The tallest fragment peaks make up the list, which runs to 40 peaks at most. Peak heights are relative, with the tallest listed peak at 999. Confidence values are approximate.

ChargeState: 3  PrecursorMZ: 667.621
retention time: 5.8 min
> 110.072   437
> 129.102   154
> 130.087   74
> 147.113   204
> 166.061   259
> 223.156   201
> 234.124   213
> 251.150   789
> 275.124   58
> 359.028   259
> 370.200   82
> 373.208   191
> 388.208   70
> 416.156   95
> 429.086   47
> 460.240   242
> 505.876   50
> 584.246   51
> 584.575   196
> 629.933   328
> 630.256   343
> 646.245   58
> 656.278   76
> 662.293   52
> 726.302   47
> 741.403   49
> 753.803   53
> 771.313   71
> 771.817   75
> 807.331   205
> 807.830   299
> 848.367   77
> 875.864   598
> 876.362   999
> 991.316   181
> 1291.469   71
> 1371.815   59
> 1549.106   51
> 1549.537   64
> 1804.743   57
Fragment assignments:
y15++ 13C: 876.362
b2: 251.150
y15++: 875.864
imm. H: 110.072
y16+++: 629.933
y14++ 13C: 807.830
y4: 460.240
y14++: 807.331
y1: 147.113
a2: 223.156
y3: 373.208
y1-H2O: 129.102
internal HYD: 416.156
b3-H2O: 370.200
y8: 848.367
b13++ 13C: 771.817
y1-NH3: 130.087
b13++: 771.313
b3: 388.208
internal HH: 275.124
y6: 662.293
y15+++: 584.246
Assignment: LHHYDERSDGESDSPEK (strong)
Modified residues: none
Elemental formula: C82H121N25O34
Theoretical neutral mass: 1999.8508 Da
Intensity explained: 71%
Protein match: Amyloid-beta A4 precursor protein-binding family A member 1 (APBA1, Q02410)
Location: 235-251
Organism: Homo sapiens
Stretches of unproven order: Y4-D9, G10-E11, S12-D13, P15-E16

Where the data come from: Taxonomy: Homo sapiens. Protein cleavage by trypsin. Frag. method: HCD.